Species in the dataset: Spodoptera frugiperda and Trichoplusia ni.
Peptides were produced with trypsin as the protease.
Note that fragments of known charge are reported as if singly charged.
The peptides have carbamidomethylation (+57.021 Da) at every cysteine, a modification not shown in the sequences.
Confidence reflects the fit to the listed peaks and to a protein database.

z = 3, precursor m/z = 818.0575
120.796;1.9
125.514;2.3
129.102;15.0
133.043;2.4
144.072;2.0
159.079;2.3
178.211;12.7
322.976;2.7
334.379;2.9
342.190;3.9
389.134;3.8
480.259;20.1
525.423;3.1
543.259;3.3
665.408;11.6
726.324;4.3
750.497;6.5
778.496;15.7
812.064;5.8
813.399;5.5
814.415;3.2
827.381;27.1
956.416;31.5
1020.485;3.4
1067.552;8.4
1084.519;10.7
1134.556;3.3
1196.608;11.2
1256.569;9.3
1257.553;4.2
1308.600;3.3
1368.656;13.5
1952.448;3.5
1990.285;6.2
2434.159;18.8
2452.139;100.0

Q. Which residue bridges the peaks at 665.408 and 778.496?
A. The two peaks differ by 113.088; this matches leucine or isoleucine (L/I), residue mass 113.084.

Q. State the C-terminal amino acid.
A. R (arginine).

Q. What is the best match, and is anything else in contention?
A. {"QGRPILICEEGDKETMDFASR": 0.99}

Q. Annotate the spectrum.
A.
- imm C(cam), 133.043
- int(AS), 159.079
- b3, 342.190
- y4, 480.259
- b6, 665.408
- y6, 726.324
- a7, 750.497
- b7, 778.496
- parent-H2O^3, 812.064
- b14^2, 813.399
- y7, 827.381
- y8, 956.416
- b9, 1067.552
- y9, 1084.519
- b10, 1196.608
- y11, 1256.569
- b12, 1368.656

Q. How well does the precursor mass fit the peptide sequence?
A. Compared with the calculated m/z (818.0580), the error amounts to -0.6 ppm.

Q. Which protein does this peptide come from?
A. glutamine--fructose-6-phosphate transaminase (isomerizing) (LOC113492741, A0A7E5VD55, Trichoplusia ni), residues 606 to 626.

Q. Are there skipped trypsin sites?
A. Cleavage was missed after K13, for a total of 1.

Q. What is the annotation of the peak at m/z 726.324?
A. m/z 726.324 is labelled y6, which refers to the last 6 residues (MDFASR), charge 1+.